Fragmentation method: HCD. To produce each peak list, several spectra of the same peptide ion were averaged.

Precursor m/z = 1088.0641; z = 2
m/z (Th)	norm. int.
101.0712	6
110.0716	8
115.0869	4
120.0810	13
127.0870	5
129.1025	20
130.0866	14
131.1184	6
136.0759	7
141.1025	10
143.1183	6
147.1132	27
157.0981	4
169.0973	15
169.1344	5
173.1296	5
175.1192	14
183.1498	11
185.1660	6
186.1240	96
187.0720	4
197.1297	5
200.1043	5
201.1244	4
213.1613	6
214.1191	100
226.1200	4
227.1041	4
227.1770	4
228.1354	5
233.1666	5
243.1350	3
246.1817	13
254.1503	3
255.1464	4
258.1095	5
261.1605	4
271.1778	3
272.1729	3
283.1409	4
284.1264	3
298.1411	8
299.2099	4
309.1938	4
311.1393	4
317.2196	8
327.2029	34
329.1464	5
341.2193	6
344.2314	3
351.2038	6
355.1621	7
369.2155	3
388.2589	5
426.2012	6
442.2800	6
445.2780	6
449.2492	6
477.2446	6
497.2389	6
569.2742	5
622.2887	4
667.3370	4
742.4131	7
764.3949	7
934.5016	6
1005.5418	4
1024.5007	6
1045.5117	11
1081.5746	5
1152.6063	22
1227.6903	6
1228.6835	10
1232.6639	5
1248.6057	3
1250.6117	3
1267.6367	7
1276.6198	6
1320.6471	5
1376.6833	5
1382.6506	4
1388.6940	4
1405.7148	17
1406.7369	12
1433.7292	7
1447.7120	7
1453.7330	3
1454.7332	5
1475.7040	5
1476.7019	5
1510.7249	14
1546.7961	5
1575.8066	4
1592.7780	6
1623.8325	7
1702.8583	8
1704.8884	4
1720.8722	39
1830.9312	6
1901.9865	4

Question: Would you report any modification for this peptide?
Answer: Yes, it bears a sodium ion in place of a proton on E16.

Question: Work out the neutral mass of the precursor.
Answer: By the relation M = (m/z − 1.00728) × 2, M is 2174.114 Da.

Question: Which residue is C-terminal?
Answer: Lysine [K].

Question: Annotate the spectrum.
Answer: 101.0712: Q immonium; 120.0810: F immonium; 129.1025: y1-H2O; 130.0866: y1-NH3; 141.1025: internal-PA-CO; 147.1132: y1; 169.0973: internal-PA; 185.1660: internal-VL-CO; 186.1240: a2; 187.0720: internal-DA; 200.1043: internal-GAA; 213.1613: internal-VL; 214.1191: b2; 226.1200: internal-QP; 246.1817: y2; 299.2099: a3; 309.1938: b3-H2O; 317.2196: y3; 327.2029: b3; 341.2193: internal-VLQ; 388.2589: y4; 445.2780: y5; 569.2742: internal-PIGWD; 667.3370: y7; 764.3949: y8; 934.5016: y10; 1081.5746: y11; 1152.6063: y12; 1250.6117: y13-NH3; 1267.6367: y13; 1510.7249: y15; 1623.8325: y16; 1702.8583: y17-H2O; 1720.8722: y17; 1830.9312: y18-H2O

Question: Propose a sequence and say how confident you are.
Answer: NVLQPIGWDAFGLPAEGAAVK with a sodium ion in place of a proton (+21.982 Da) (unlocalised)
Probability correct: 99%